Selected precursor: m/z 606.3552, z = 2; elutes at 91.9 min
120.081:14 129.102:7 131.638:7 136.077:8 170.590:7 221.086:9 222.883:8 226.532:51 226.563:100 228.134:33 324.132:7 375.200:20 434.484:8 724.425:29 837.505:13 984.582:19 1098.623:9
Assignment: LNFIYTLLSK (high, 90%)
Modifications: none | Molecular formula: C59H94N12O15 | Theoretical neutral mass: 1210.6962 Da | Error: -0.3 ppm | Bonds covered: 4 of 9 | Neutral mass: 1210.696 Da | Residues the ladder does not order: Y5-K10
Peak assignments:
120.081 14 Imm-F
129.102 7 y1-H2O
131.638 7 unknown
136.077 8 Imm-Y
170.590 7 unknown
221.086 9 unknown
222.883 8 unknown
226.532 51 unknown
226.563 100 unknown
228.134 33 b2
324.132 7 unknown
375.200 20 b3
434.484 8 unknown
724.425 29 y6
837.505 13 y7
984.582 19 y8
1098.623 9 y9

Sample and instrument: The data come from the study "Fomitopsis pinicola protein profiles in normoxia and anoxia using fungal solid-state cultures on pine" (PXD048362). The analysed material came from Fomitopsis pinicola. Enzyme used for proteolysis: trypsin. Acquisition was done on Orbitrap Exploris 480.